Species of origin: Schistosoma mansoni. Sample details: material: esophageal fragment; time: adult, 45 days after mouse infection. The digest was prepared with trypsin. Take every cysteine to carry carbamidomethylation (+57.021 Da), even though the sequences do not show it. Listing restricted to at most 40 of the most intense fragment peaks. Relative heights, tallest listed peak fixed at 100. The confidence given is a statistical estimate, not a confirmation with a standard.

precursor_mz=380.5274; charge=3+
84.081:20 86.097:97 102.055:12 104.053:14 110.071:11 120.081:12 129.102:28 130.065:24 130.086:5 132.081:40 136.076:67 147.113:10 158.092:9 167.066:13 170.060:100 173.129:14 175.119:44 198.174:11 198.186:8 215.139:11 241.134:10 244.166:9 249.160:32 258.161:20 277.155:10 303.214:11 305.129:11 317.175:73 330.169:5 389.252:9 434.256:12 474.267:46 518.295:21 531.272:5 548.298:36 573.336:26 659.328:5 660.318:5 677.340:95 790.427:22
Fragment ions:
y1 +R 175.119
y2 +K 303.214
y3 +M 434.256
y4 +N 548.298
y5 +E 677.340
y6 +L 790.427
y1-NH3 158.092
y4-NH3 531.272
y5-H2O 659.328
y5-NH3 660.318
y5-H2O²⁺ 330.169
YL-CO internal 249.160
YL internal 277.155
imm(K-NH3) 84.081
imm(L/I) 86.097
imm(E) 102.055
imm(M) 104.053
imm(Y) 136.076
Ranked matches:
#1 WYLENMKR	0.99
PTMs: none | Elemental formula: C52H78N14O13S | Calculated monoisotopic mass: 1138.5593 Da | Share of listed intensity explained: 49% | Protein's organism: Schistosoma mansoni | Stretches of unproven order: W1-Y2